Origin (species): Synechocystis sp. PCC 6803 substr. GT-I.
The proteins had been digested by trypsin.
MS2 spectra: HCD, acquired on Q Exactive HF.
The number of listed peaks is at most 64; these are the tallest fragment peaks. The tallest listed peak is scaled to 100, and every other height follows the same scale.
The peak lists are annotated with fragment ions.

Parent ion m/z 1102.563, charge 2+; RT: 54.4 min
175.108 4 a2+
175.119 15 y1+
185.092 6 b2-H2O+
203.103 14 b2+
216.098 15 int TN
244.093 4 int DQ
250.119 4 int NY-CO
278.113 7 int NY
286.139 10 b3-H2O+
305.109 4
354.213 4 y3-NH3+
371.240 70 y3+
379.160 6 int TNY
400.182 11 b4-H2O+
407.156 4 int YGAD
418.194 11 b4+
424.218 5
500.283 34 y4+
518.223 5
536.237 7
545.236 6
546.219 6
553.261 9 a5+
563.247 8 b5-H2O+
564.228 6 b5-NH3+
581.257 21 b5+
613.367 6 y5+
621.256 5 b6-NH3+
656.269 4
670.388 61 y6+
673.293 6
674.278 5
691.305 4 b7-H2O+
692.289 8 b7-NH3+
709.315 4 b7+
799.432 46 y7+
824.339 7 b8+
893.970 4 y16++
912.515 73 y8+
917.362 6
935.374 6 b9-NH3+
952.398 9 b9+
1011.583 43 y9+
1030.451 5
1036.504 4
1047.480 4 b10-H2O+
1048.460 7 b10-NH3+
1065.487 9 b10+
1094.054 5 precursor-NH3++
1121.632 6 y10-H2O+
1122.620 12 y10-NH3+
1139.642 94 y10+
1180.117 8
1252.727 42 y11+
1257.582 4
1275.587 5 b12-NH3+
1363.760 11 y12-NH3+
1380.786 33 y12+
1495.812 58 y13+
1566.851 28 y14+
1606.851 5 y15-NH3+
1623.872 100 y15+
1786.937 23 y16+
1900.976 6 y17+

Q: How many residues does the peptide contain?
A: A total of 20 residues.

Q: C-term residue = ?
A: That is arginine (R).

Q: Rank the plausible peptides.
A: TTTNYGADQIQVLEGLEPVR (prob. 99%)